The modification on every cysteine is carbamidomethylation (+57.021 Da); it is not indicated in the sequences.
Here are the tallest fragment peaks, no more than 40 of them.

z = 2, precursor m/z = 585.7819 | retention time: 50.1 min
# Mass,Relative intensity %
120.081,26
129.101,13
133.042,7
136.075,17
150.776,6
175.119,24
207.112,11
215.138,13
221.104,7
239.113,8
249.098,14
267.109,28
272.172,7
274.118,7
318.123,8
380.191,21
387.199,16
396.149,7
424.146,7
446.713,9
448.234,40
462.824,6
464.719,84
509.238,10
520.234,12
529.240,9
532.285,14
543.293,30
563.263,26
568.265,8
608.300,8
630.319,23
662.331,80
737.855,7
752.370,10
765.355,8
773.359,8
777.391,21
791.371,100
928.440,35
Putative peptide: LEHEVDLCR [99%]
Modified residues: only the fixed ones; Molecular formula: C48H79N15O17S; Calculated monoisotopic mass: 1169.5499 Da; Precursor error: -0.6 ppm; Intensity explained: 68%; Bonds covered: 7 of 8; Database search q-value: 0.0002
Assigned peaks:
- 175.119: y1
- 448.234: y3
- 563.263: y4
- 662.331: y5
- 791.371: y6
- 928.440: y7
- 464.719: y7(2+)
- 529.240: y8(2+)
- 380.191: b3
- 509.238: b4
- 608.300: b5
- 318.123: y2-NH3
- 773.359: y6-H2O
- 520.234: y8-H2O(2+)
- 215.138: a2
- 239.113: internal EH-CO
- 249.098: internal EH-H2O
- 267.109: internal EH
- 396.149: internal EHE
- 133.042: immonium C(cam)

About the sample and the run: Origin (species): Homo sapiens. Sample details: strain: HEK293T; material: cells; genotype: 3x-FLAG-viperin overexpression; treatment: anti-FLAG pull-down; extract: anti-FLAG immunoprecipitation. Digest: trypsin. Fragmentation by HCD; spectra measured on Orbitrap Fusion.